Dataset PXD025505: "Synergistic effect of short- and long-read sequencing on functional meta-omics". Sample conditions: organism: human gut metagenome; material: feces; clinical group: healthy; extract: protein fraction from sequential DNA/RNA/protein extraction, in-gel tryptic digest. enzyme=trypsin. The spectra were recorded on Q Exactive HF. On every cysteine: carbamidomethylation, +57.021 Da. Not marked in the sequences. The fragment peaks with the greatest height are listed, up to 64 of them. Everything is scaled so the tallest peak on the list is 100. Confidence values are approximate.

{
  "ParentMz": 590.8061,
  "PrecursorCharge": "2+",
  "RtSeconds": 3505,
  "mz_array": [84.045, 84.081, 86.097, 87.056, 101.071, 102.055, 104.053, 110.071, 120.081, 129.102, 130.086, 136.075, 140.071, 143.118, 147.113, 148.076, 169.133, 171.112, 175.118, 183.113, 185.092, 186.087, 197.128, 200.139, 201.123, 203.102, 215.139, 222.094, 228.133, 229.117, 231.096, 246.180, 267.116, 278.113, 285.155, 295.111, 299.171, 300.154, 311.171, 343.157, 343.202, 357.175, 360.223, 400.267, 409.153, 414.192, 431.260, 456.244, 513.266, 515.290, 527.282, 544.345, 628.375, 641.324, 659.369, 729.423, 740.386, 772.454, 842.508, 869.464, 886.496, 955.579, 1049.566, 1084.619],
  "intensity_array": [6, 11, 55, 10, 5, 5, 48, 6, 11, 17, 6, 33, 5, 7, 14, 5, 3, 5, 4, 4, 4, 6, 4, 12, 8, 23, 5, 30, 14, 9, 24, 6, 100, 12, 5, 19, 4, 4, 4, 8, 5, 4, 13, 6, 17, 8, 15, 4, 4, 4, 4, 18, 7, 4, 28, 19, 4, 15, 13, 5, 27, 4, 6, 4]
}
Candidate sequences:
  MYNIDLANVK 99%
PTMs: none
Molecular formula: C52H85N13O16S
Monoisotopic mass: 1179.5958 Da
Precursor error: +1.6 ppm
Matched intensity: 68%
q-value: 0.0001
Neutral mass: 1179.598 Da
Residues the ladder does not order: none
Fragment assignments:
| m/z | ion |
|---|---|
| 84.081 | immonium K-NH3 |
| 86.097 | immonium L/I |
| 87.056 | immonium N |
| 104.053 | immonium M |
| 129.102 | y1-H2O |
| 130.086 | y1-NH3 |
| 136.075 | immonium Y |
| 147.113 | y1 |
| 186.087 | int(AN) |
| 200.139 | int(NI-CO) |
| 201.123 | int(ID-CO) |
| 228.133 | int(NI) |
| 229.117 | int(ID) |
| 246.180 | y2 |
| 267.116 | a2 |
| 278.113 | int(YN) |
| 285.155 | int(ANV) |
| 295.111 | b2 |
| 299.171 | int(LAN) |
| 300.154 | int(DLA) |
| 360.223 | y3 |
| 409.153 | b3 |
| 431.260 | y4 |
| 456.244 | int(NIDL) |
| 544.345 | y5 |
| 659.369 | y6 |
| 772.454 | y7 |
| 869.464 | y8-NH3 |
| 886.496 | y8 |
| 1049.566 | y9 |
Probably co-isolated: TEVQGAVEIITIDRPK [z=3] - b2 231.096, y3 400.267, y4 515.290, y5 628.375, y6 729.423, y7 842.508